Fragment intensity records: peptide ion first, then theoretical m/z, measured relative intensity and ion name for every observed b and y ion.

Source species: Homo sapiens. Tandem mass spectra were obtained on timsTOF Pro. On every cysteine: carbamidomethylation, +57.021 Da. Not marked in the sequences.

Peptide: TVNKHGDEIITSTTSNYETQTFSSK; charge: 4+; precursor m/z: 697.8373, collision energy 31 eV
468.245 64 y4
497.751 61 b9++
569.293 53 y5
697.352 28 y6
698.857 74 b13++
792.897 45 b15++
798.399 72 y7
849.918 100 b16++
927.442 69 y8
994.495 58 b9
995.971 78 b18++
1090.505 70 y9
1204.548 11 y10

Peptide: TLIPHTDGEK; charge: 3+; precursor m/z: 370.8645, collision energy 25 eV
333.177 36 y3
343.659 51 y6++
392.185 31 y7++
448.204 53 y4
448.727 63 y8++
549.251 100 y5
686.310 41 y6
783.363 31 y7

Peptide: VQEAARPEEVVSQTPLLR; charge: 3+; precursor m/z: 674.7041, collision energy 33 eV
357.177 50 b3
401.287 28 y3
428.214 46 b4
457.277 60 y8++
498.340 51 y4
505.749 74 b9++
555.283 30 b10++
599.388 30 y5
655.352 24 b6
727.446 82 y6
797.949 43 y14++
814.478 57 y7
833.468 47 y15++
881.448 31 b8
897.989 100 y16++
913.547 19 y8
962.018 31 y17++
1010.490 26 b9
1109.559 48 b10
1208.627 23 b11
1295.659 13 b12
1367.753 49 y12

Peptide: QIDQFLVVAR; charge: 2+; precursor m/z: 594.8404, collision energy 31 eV
345.224 49 y3
357.177 19 b3
444.293 65 y4
557.377 85 y5
632.304 21 b5
704.445 48 y6
745.388 25 b6
832.504 26 y7
844.456 20 b7
947.531 100 y8
1060.615 17 y9